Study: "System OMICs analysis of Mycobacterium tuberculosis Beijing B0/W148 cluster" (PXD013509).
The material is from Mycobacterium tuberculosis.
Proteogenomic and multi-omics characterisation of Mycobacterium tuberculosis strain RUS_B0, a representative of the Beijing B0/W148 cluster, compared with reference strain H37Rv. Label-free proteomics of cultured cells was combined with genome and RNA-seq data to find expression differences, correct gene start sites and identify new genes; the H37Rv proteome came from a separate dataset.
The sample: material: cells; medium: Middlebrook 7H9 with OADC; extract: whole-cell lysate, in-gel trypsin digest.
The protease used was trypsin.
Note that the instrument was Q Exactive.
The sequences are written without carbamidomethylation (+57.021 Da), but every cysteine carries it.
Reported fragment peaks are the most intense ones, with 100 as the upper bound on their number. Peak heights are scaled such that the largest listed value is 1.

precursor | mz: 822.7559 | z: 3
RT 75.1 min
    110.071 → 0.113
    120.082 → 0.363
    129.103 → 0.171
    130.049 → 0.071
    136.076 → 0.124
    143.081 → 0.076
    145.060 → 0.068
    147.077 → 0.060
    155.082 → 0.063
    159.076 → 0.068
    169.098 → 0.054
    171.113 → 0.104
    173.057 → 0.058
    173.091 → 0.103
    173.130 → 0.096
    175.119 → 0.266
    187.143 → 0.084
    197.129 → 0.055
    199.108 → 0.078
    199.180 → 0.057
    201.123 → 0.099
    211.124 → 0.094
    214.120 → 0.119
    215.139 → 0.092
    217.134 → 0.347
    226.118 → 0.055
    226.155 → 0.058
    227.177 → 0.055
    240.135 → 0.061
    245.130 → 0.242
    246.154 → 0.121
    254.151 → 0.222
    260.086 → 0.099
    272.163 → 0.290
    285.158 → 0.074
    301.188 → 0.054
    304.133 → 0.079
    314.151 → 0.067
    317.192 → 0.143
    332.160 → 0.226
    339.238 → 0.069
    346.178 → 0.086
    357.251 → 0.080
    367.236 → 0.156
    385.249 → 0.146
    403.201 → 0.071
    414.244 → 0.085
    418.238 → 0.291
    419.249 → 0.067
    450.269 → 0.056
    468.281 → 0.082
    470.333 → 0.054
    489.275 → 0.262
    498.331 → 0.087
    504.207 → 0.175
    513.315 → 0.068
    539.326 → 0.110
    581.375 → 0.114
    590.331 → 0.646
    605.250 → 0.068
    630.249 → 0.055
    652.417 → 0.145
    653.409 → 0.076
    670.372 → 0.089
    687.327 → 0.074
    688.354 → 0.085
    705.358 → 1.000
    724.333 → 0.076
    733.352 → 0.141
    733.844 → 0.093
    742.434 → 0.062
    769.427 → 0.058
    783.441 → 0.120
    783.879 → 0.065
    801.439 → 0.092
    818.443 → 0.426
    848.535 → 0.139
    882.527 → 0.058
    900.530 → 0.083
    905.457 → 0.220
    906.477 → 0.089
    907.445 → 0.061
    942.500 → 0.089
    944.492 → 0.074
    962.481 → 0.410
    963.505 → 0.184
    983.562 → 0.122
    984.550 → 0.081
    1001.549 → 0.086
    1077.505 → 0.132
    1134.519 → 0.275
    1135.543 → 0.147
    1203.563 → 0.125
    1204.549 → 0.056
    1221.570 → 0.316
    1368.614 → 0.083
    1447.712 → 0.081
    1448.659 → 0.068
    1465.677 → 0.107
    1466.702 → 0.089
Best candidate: LGTLLTAMVTPFSGDGSLDTATAAR (prob. 0.99)
Modified residues: none; Mass error: -0.5 ppm; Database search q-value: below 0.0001; From protein: 4-hydroxy-tetrahydrodipicolinate synthase (dapA, P9WP25); Protein positions: 12-36; Protein's organism: Mycobacterium tuberculosis; Residues whose order the peaks leave open: L1-G2, T6-M8
Peak labels:
| m/z | ion |
|---|---|
| 705.358 | y7 |
| 590.331 | y6 |
| 818.443 | y8 |
| 962.481 | y10 |
| 120.082 | imm(F) |
| 217.134 | int(PF-CO) |
| 1221.570 | y13 |
| 418.238 | y4 |
| 272.163 | b3 |
| 1134.519 | y12 |
| 175.119 | y1 |
| 489.275 | y5 |
| 245.130 | int(PF) |
| 332.160 | int(PFS) |
| 254.151 | b3-H2O |
| 905.457 | y9 |
| 504.207 | int(PFSGD) |
| 367.236 | b4-H2O |
| 385.249 | b4 |
| 317.192 | y3 |
| 733.352 | y15²⁺ |
| 1077.505 | y11 |
| 1203.563 | y13-H2O |
| 983.562 | b10-H2O |
| 246.154 | y2 |
| 783.441 | b8-H2O |
| 581.375 | b6-H2O |
| 1465.677 | y15 |
| 171.113 | b2 |
| 173.091 | int(TA) |
| 201.123 | int(VT) |
| 260.086 | int(SGD) |
| 173.130 | int(VT-CO) |
| 801.439 | b8 |
| 215.139 | int(TL) |
| 498.331 | b5 |
| 346.178 | int(TPF) |
| 187.143 | int(TL-CO) |
| 900.530 | b9 |
| 1368.614 | y14 |
| 357.251 | a4 |
| 304.133 | int(TAM) |
| 199.108 | int(TP) |
| 724.333 | y15-H2O²⁺ |
| 143.081 | int(AA) |
| 944.492 | y10-H2O |
| 403.201 | int(TAMV) |
| 159.076 | int(GT) |
| 145.060 | int(SG) |
| 1448.659 | y15-NH3 |
| 314.151 | int(PFS-H2O) |
| 783.879 | y16²⁺ |
| 155.082 | int(TA-H2O) |
| 882.527 | b9-H2O |
| 173.057 | int(GD) |
| 199.180 | int(LL-CO) |
| 1204.549 | y13-NH3 |
| 227.177 | int(LL) |
| 197.129 | int(TL-H2O) |
| 470.333 | a5 |